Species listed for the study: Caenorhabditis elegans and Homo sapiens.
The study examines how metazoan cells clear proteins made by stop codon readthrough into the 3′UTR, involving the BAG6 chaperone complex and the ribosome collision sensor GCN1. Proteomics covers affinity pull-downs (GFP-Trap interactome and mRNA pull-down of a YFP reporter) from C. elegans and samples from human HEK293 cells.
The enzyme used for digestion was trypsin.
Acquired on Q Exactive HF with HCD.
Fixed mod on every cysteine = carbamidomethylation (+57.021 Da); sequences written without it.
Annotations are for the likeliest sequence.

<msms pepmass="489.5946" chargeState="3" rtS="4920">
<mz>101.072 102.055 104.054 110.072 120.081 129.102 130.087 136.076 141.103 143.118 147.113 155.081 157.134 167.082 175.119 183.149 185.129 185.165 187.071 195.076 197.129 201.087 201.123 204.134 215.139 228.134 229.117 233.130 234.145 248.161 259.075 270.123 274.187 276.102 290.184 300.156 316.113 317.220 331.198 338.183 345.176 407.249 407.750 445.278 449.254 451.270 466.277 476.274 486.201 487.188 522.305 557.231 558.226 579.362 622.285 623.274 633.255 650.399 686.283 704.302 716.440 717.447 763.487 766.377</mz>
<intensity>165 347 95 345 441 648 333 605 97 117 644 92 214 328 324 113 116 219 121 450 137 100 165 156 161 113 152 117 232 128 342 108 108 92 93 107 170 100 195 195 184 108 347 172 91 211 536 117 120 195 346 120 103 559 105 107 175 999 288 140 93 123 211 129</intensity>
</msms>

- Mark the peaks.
  147.113	y1
466.277	y3
579.362	y4
290.184	y4++
650.399	y5
763.487	y6
276.102	b2
129.102	y1-H2O
130.087	y1-NH3
449.254	y3-NH3
259.075	b2-NH3
486.201	b4-H2O
487.188	b4-NH3
558.226	b5-NH3
686.283	b6-H2O
101.072	a1
300.156	int(LDA)
316.113	int(DAE)
102.055	imm E
104.054	imm M
136.076	imm Y

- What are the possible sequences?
    QM[Oxidation]LDAEIAIYRK, 99%

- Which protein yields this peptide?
  Intermediate filament protein ifb-1 (ifb-1, Q19289, Caenorhabditis elegans), residues 413 to 424.

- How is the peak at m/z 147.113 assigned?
  At m/z 147.113: y1, corresponding to the last residue (K), charge 1+.

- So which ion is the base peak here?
  m/z 650.399 represents y5, namely the last 5 residues (AIYRK), charge 1+.

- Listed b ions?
  b2.